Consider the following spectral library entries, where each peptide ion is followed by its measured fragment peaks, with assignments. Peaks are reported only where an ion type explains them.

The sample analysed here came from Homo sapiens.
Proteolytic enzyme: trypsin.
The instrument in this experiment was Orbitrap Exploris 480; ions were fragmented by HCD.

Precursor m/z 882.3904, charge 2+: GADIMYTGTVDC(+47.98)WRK
129.066 22 b2
129.103 22 y1-18
130.087 9 y1-17
136.076 33 immonium Y
147.113 14 y1
159.077 6 int TG
159.092 6 immonium W
173.128 8 int TV-28
201.124 29 int TV
217.137 8 int IM-28
229.119 11 int DI
244.093 96 b3
245.132 9 int IM
265.119 6 int YT
267.115 14 int MY-28
285.204 9 y2-18
295.111 7 int MY
300.157 6 int ADI
303.214 100 y2
329.182 51 a4
357.176 35 b4
396.157 6 int MYT
460.222 12 a5
471.282 6 y3-18
488.222 13 b5
489.292 60 y3
548.250 5 y9-18^2+
640.287 62 y4
755.312 43 y5
854.381 29 y6
955.433 22 y7
994.446 10 y8-18
1012.450 82 y8
1095.485 15 y9-18
1113.499 98 y9
1258.548 18 y10-18
1276.561 84 y10
1407.600 50 y11
How sure: 90%